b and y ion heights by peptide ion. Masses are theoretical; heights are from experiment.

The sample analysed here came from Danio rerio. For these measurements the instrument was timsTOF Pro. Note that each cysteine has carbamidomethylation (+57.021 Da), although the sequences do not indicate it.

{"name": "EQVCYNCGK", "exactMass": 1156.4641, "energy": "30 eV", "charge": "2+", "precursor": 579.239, "MZ": [204.134, 258.108, 357.177, 364.165, 478.208, 641.271, 680.271, 794.314, 801.302, 900.370, 1028.429], "intensity": [5, 11, 16, 100, 34, 59, 8, 10, 36, 20, 3], "ann": ["y2", "b2", "b3", "y3", "y4", "y5", "b5", "b6", "y6", "y7", "y8"]}

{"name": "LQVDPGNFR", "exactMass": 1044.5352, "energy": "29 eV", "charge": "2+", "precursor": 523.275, "MZ": [242.150, 322.187, 341.218, 436.230, 456.245, 493.252, 590.305, 705.331, 804.400, 932.458], "intensity": [79, 100, 37, 19, 12, 41, 24, 9, 54, 9], "ann": ["b2", "y2", "b3", "y3", "b4", "y4", "y5", "y6", "y7", "y8"]}

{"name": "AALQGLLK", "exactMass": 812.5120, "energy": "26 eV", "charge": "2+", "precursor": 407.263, "MZ": [256.166, 260.197, 373.281, 430.302, 441.246, 554.330, 558.361, 671.445, 742.482], "intensity": [16, 24, 32, 63, 8, 27, 100, 55, 21], "ann": ["b3", "y2", "y3", "y4", "b5", "b6", "y5", "y6", "y7"]}

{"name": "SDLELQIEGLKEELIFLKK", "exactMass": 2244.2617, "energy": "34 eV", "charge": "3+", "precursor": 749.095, "MZ": [316.150, 388.292, 445.193, 535.360, 558.277, 574.358, 648.444, 659.411, 678.356, 686.336, 723.932, 761.528, 780.474, 799.420, 844.503, 890.571, 901.045, 965.567, 985.484, 1019.614, 1022.109, 1079.622], "intensity": [9, 9, 61, 23, 49, 38, 34, 62, 12, 20, 10, 34, 37, 21, 100, 50, 45, 17, 19, 12, 53, 42], "ann": ["b3", "y3", "b4", "y4", "b5", "y9++", "y5", "y11++", "b12++", "b6", "y12++", "y6", "y13++", "b7", "y14++", "y7", "y15++", "y16++", "b9", "y8", "y17++", "y18++"]}

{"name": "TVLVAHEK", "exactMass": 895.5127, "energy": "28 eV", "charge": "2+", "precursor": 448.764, "MZ": [201.123, 276.155, 314.207, 413.214, 484.251, 484.313, 583.320, 696.404, 750.414, 795.472], "intensity": [13, 32, 14, 36, 22, 11, 100, 53, 17, 19], "ann": ["b2", "y2", "b3", "y3", "y4", "b5", "y5", "y6", "b7", "y7"]}

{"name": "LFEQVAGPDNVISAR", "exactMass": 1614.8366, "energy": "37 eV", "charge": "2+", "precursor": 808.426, "MZ": [246.156, 261.160, 333.188, 390.202, 446.272, 518.261, 545.341, 617.329, 659.383, 688.366, 745.388, 774.410, 871.463, 928.485, 999.522, 1098.590], "intensity": [58, 65, 11, 26, 49, 10, 87, 45, 68, 54, 58, 41, 36, 100, 60, 23], "ann": ["y2", "b2", "y3", "b3", "y4", "b4", "y5", "b5", "y6", "b6", "b7", "y7", "y8", "y9", "y10", "y11"]}